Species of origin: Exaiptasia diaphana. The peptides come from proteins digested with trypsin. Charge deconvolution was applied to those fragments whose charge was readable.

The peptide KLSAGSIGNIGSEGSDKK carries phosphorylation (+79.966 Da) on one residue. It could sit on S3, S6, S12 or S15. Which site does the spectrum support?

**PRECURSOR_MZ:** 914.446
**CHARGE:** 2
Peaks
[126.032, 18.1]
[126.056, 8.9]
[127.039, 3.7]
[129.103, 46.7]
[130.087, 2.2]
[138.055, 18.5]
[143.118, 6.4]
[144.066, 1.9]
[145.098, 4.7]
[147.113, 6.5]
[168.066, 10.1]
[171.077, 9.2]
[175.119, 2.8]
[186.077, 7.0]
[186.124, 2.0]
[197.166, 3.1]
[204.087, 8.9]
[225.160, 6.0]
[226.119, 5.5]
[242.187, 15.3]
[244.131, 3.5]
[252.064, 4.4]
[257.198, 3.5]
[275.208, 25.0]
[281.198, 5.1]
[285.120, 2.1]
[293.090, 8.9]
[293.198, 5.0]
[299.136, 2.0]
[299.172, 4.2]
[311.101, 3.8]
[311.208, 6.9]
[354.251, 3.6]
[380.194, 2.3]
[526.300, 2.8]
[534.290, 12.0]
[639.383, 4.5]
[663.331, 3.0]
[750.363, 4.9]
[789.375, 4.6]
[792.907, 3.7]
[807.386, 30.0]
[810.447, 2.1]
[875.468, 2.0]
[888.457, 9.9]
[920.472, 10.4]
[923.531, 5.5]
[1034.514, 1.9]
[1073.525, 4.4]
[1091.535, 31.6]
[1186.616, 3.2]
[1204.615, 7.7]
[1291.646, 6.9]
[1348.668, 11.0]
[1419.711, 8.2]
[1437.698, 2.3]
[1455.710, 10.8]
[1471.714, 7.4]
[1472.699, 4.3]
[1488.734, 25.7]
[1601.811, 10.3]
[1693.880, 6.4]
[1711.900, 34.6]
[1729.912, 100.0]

Modified at S3: KLS(ph)AGSIGNIGSEGSDKK. y13 at 1291.646, y14 at 1348.668 and y15 at 1419.711 will fit S3 but will not fit S6. On the basis of y8 at 807.386, y11 at 1091.535 and y14 at 1348.668, the site that fits is S3, not S12. S3, not S15, is consistent with y8 at 807.386, y11 at 1091.535 and y14 at 1348.668.

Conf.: confident
Explained peaks:
mz,ion
147.113,y1 +K
275.208,y2 +K
534.290,y5 +GSD
663.331,y6 +E
750.363,y7 +S
807.386,y8 +G
920.472,y9 +I
1034.514,y10 +N
1091.535,y11 +G
1204.615,y12 +I
1291.646,y13 +S
1348.668,y14 +G
1419.711,y15 +A
242.187,b2 +KL
129.103,y1-H2O
130.087,y1-NH3
257.198,y2-H2O
789.375,y8-H2O
1073.525,y11-H2O
1186.616,y12-H2O
1488.734,y16-H3PO4
1601.811,y17-H3PO4
225.160,b2-NH3
311.208,b3-H3PO4
526.300,b6-H3PO4
639.383,b7-H3PO4
810.447,b9-H3PO4
923.531,b10-H3PO4
1455.710,b16-H3PO4
244.131,internal-DK